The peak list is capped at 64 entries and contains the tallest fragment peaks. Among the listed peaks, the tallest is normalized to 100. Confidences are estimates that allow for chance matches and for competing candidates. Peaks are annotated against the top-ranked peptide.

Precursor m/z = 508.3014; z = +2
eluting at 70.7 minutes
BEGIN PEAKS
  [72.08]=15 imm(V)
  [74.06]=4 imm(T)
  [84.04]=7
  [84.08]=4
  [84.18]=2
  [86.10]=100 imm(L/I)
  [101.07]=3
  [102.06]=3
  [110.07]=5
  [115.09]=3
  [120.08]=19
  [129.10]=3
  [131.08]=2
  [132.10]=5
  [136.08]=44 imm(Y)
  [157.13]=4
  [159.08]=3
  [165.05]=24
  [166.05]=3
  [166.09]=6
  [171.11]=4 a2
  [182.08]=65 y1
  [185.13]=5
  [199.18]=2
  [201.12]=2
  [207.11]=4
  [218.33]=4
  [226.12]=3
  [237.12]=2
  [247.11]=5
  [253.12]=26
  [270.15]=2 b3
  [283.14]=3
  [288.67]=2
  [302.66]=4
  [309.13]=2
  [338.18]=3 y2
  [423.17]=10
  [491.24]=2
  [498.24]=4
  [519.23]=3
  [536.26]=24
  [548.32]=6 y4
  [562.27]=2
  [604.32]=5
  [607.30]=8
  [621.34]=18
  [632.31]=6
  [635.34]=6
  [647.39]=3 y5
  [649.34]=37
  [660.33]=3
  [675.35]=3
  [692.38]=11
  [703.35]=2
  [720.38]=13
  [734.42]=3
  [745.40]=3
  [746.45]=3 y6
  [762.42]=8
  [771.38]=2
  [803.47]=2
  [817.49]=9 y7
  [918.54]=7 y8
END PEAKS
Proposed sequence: PTAVVPLRY
How sure: 99%
Next best: none found
Mods: none
Calculated monoisotopic mass: 1014.5862 Da
Error: +2.0 ppm
Explained intensity: 44%
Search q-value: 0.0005
Taxon: Homo sapiens

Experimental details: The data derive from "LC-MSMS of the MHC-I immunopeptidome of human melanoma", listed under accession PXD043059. Organism of origin: Homo sapiens. Conditions of this sample: extract: MHC class I immunoprecipitated peptides. Digestion enzyme: none used. MS/MS acquired on orbitrap.